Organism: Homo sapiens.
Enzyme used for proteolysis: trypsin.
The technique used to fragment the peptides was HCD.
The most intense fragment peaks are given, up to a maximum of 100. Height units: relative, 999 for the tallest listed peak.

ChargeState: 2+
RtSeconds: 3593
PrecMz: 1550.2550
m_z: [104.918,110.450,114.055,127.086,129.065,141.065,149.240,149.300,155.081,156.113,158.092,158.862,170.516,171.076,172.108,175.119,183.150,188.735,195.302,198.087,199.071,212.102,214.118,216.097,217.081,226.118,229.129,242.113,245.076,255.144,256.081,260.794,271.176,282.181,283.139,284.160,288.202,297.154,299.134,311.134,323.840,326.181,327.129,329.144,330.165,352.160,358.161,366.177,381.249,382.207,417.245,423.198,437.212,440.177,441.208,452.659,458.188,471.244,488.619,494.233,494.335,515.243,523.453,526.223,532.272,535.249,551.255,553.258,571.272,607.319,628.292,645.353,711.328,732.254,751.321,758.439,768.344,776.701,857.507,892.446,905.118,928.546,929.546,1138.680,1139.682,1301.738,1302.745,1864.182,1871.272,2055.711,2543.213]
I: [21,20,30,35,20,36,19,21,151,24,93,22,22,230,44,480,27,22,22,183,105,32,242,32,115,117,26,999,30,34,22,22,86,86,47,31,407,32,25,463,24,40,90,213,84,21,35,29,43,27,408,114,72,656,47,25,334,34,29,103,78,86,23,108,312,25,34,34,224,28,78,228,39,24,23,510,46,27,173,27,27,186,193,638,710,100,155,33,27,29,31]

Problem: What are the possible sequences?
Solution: {"[Acetyl]-AGASELGTGPGAAGGDGDDSLYPIAVLIDELR": "high"}

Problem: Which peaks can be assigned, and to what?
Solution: 114.055 (b1), 127.086 (internal GP-CO), 129.065 (internal GA), 155.081 (internal GP), 158.092 (y1-NH3), 171.076 (b2), 175.119 (y1), 198.087 (internal GAS-H2O), 199.071 (internal SE-H2O), 212.102 (internal GPG), 214.118 (a3), 216.097 (internal GAS), 217.081 (internal SE), 226.118 (internal PGA), 242.113 (b3), 245.076 (internal DE), 271.176 (y2-NH3), 282.181 (internal PIA), 283.139 (internal GPGA), 288.202 (y2), 297.154 (internal PGAA), 311.134 (b4-H2O), 329.144 (b4), 330.165 (internal SEL), 358.161 (internal IDE), 381.249 (internal PIAV), 417.245 (y3), 440.177 (b5-H2O), 458.188 (b5), 471.244 (internal LIDE), 494.335 (internal PIAVL), 515.243 (y4-NH3), 532.272 (y4), 553.258 (b6-H2O), 571.272 (b6), 628.292 (b7), 645.353 (y5), 711.328 (b8-H2O), 758.439 (y6), 768.344 (b9-H2O), 857.507 (y7), 928.546 (y8), 929.546 (y8 M+1), 1138.680 (y10), 1139.682 (y10 M+1), 1301.738 (y11), 1302.745 (y11 M+1)

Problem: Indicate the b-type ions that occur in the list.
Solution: b1, b2, b3, b4, b5, b6 and b7.

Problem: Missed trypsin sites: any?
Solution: None.